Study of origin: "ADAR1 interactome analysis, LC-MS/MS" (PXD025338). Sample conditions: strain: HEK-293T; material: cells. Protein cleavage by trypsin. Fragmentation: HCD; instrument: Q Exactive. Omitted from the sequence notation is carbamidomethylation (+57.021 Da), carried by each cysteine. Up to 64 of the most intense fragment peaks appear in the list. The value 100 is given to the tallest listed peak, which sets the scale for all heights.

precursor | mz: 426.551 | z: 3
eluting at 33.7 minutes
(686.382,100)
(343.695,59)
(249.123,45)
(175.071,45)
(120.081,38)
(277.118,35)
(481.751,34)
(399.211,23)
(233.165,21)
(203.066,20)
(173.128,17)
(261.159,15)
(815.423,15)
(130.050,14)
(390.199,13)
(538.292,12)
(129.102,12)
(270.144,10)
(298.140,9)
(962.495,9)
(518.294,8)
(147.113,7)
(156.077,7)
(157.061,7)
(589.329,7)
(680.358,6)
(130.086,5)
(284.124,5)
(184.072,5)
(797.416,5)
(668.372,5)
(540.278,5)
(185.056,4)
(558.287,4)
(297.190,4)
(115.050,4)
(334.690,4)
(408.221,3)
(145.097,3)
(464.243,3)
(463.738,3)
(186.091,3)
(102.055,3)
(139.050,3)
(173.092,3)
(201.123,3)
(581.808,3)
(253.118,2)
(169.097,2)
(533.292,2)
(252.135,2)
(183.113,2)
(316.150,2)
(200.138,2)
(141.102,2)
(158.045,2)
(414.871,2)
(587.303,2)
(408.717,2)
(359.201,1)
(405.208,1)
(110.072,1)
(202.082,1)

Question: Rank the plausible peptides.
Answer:
#1 DSIFEPAKGGEK	0.99

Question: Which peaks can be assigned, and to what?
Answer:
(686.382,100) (y7)
(343.695,59) (y7++)
(249.123,45) (internal FE-CO)
(175.071,45) (a2)
(120.081,38) (immonium F)
(277.118,35) (internal FE)
(481.751,34) (y9++)
(399.211,23) (y8-H2O++)
(233.165,21) (internal IF-CO)
(203.066,20) (b2)
(173.128,17) (internal SI-CO)
(261.159,15) (internal IF)
(815.423,15) (y8)
(130.050,14) (?)
(390.199,13) (y4)
(538.292,12) (y10++)
(129.102,12) (y1-H2O)
(270.144,10) (?)
(298.140,9) (b3-H2O)
(962.495,9) (y9)
(518.294,8) (y5)
(147.113,7) (y1)
(156.077,7) (?)
(157.061,7) (?)
(589.329,7) (y6)
(680.358,6) (?)
(130.086,5) (y1-NH3)
(284.124,5) (?)
(184.072,5) (?)
(797.416,5) (y8-H2O)
(668.372,5) (y7-H2O)
(540.278,5) (internal PAKGGE)
(185.056,4) (b2-H2O)
(558.287,4) (?)
(297.190,4) (internal PAK)
(115.050,4) (internal GG)
(334.690,4) (y7-H2O++)
(408.221,3) (?)
(145.097,3) (?)
(464.243,3) (?)
(463.738,3) (?)
(186.091,3) (?)
(102.055,3) (immonium E)
(139.050,3) (?)
(173.092,3) (?)
(201.123,3) (internal SI)
(581.808,3) (y11++)
(253.118,2) (?)
(169.097,2) (internal PA)
(533.292,2) (?)
(252.135,2) (?)
(183.113,2) (internal SI-H2O)
(316.150,2) (b3)
(200.138,2) (internal AK)
(141.102,2) (internal PA-CO)
(158.045,2) (?)
(414.871,2) (?)
(587.303,2) (?)
(408.717,2) (?)
(359.201,1) (?)
(405.208,1) (?)
(110.072,1) (?)
(202.082,1) (?)

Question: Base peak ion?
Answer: m/z 686.382: y7, the last 7 residues (PAKGGEK), charge 1+.